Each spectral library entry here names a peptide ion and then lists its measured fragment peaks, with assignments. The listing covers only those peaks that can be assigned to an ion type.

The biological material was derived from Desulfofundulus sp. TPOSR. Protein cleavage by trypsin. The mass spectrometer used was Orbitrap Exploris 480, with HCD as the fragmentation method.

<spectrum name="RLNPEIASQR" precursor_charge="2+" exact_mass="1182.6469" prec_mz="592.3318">
<MZ>112.0872 157.1096 175.1192 574.3384 583.3310 583.8194 610.3324 723.4232 794.4512 800.4340 914.4806 1009.5559 1027.5648</MZ>
<y>7 8 37 10 12 100 11 8 19 16 8 9 19</y>
<ion>"R-17 immonium" "y1-18" "y1" "y5" "precursor-18^2" "precursor-17^2" "b5" "b6" "b7" "y7" "y8" "b9" "y9"</ion>
</spectrum>
Assignment confidence: very high, 99%

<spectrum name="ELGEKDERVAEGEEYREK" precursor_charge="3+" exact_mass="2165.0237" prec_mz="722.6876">
<MZ>102.0557 129.1026 187.0726 215.1400 225.1246 243.1347 455.7238 470.2357 555.2785 595.3217 619.8123 641.9777 654.3079 672.3262 679.6748 683.3436 716.6821 738.8611 747.8655 786.3666 805.3765 869.4298 910.4323 933.9547 953.4568 953.9527 962.4612 1039.4736</MZ>
<y>2 6 3 19 4 3 2 2 1 5 2 17 6 6 11 2 100 3 26 2 14 15 6 3 2 4 32 2</y>
<ion>"a1" "y1-18" "int GE" "a2" "b2-18" "b2" "y7^2" "b8-18^2" "b10-18^2" "y4" "b11-18^2" "y16^3" "b6-18" "b6" "y17^3" "y11^2" "precursor-18^3" "y12-18^2" "y12^2" "b14^2" "y13^2" "y14^2" "y7" "y15^2" "y16-18^2" "y16-17^2" "y16^2" "y8"</ion>
</spectrum>
Assignment confidence: very high, 99%

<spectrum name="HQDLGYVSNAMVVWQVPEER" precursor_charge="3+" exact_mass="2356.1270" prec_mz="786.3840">
<MZ>104.0536 110.0721 136.0769 159.0932 159.1140 175.1201 187.1085 304.1630 315.1477 498.7321 530.2598 543.2563 629.3268 658.3061 714.3250 757.3844 813.3851 900.4341 943.4681 1042.5223 1085.5082 1141.6082 1216.5413 1315.6162</MZ>
<y>17 13 15 16 100 15 31 9 12 10 54 84 43 10 20 35 18 7 67 36 35 22 33 14</y>
<ion>"M immonium" "H immonium" "Y immonium" "W immonium" "int VS-28" "y1" "int VS" "y2" "int WQ" "b9-18^2" "y4" "b10^2" "y5" "b12^2" "b6" "y6" "b7" "b8" "y7" "y8" "b10" "y9" "b11" "b12"</ion>
</spectrum>
Assignment confidence: very high, 99%

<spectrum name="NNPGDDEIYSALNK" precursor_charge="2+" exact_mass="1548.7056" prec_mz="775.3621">
<MZ>129.1028 136.0768 147.1141 200.1402 212.0688 228.1344 229.0939 261.1586 374.2436 385.1364 514.1816 532.3129 627.2667 652.3124 661.3192 695.3731 718.3427 808.4718 937.4916 1052.5353 1167.5667 1224.5808 1321.6300</MZ>
<y>29 11 13 8 14 6 26 15 11 11 8 17 10 7 100 25 5 16 11 8 5 19 44</y>
<ion>"y1-18" "Y immonium" "y1" "int LN-28" "b2-17" "int LN" "b2" "y2" "y3" "int PGDD" "int PGDDE" "y5" "int PGDDEI" "y12-18^2" "y12^2" "y6" "y13^2" "y7" "y8" "y9" "y10" "y11" "y12"</ion>
</spectrum>
Assignment confidence: very high, 99%